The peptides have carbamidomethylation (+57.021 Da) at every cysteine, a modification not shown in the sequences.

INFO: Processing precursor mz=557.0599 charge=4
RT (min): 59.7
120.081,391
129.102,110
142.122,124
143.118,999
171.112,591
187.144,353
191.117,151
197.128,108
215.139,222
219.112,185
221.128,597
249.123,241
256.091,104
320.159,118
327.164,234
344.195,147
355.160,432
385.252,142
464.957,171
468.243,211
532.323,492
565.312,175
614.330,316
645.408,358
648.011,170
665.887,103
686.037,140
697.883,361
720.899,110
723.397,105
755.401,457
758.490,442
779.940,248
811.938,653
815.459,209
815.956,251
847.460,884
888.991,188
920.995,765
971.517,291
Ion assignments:
* 697.883 = y12++
* 755.401 = y13++
* 811.938 = y14++
* 847.460 = y15++
* 565.312 = y15+++
* 920.995 = y16++
* 614.330 = y16+++
* 971.517 = y17++
* 648.011 = y17+++
* 171.112 = b2+
* 385.252 = b4+
* 129.102 = y1-H2O+
* 665.887 = y12-CH4SO++
* 723.397 = y13-CH4SO++
* 779.940 = y14-CH4SO++
* 815.459 = y15-CH4SO++
* 888.991 = y16-CH4SO++
* 143.118 = a2+
* 187.144 = internal LT-CO
* 191.117 = internal FA-CO
* 197.128 = internal LT-H2O
* 215.139 = internal LT
* 219.112 = internal FA
* 221.128 = internal TF-CO
* 249.123 = internal TF
* 320.159 = internal TFA
* 120.081 = immonium F
* 815.956 = y15-CH4SO++ isotope
Interpretation: AVLTFALDSVERKLLM(ox)SSTK
Estimated probability: 90%
Chemical formula: C98H169N25O31S | Calculated monoisotopic mass: 2224.2137 Da | Error: -1.4 ppm | Matched intensity: 76% | Residues the ladder does not order: A1-V2, S9-K20

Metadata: Biological source: Homo sapiens. The sample was digested using trypsin. Fragmentation mode: HCD.